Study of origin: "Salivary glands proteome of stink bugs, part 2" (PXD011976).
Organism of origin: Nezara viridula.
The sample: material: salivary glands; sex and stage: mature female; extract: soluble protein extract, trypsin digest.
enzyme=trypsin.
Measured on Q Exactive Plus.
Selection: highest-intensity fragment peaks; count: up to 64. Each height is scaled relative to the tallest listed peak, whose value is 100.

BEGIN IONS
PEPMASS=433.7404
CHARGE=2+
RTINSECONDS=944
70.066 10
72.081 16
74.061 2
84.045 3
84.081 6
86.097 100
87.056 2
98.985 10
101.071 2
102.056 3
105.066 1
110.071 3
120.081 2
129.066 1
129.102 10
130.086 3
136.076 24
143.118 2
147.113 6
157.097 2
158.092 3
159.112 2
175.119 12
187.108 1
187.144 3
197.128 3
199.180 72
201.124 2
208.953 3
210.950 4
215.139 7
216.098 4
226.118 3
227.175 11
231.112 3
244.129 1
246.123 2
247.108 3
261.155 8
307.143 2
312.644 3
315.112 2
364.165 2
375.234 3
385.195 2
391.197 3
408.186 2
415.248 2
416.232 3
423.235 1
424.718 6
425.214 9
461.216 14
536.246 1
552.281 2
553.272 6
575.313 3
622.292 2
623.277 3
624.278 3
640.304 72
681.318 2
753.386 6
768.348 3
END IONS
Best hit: LISQSYR
Assignment confidence: near certain, 99%
Could also be: none
Molecular formula: C38H63N11O12
Calculated monoisotopic mass: 865.4658 Da
Error: +0.6 ppm
Intensity explained: 65%
Backbone bonds with an ion: 5 of 6
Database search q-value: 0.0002
Protein's organism: Nezara viridula
Order not shown by the fragments: S5-Y6
Explained peaks:
  84.045 Q-17 immonium
  86.097 L/I immonium
  101.071 Q immonium
  136.076 Y immonium
  158.092 y1-17
  175.119 y1
  199.180 a2
  201.124 internal IS
  216.098 internal SQ
  227.175 b2
  408.186 y3-17
  425.214 y3
  536.246 y4-17
  553.272 y4
  622.292 y5-18
  623.277 y5-17
  640.304 y5
  753.386 y6